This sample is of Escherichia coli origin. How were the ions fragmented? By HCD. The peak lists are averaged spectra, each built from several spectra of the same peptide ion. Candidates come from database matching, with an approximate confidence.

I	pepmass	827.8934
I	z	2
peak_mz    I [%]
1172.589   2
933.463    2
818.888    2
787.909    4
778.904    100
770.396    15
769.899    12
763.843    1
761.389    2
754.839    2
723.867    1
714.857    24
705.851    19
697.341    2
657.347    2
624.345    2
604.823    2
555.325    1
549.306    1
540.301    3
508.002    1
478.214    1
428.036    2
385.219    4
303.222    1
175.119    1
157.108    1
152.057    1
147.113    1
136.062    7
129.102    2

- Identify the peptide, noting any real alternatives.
  RVEGIS[Phospho]ALRDESDK 0.99

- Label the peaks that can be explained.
  129.102  y1-H2O
147.113  y1
385.219  b3
478.214  y4
540.301  b10-H3PO4 2+
555.325  b5
604.823  b11-H3PO4 2+
624.345  b6-H3PO4
705.851  b13-H3PO4 2+
754.839  b13 2+
778.904  prec-H3PO4 2+
818.888  prec-H2O 2+
933.463  y8
1172.589  y11-H3PO4

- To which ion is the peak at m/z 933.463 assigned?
  The m/z 933.463 peak is y8, meaning the last 8 residues (ALRDESDK), charge 1+.

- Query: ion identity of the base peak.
  At m/z 778.904: prec-H3PO4 2+, corresponding to the whole peptide after loss of phosphoric acid.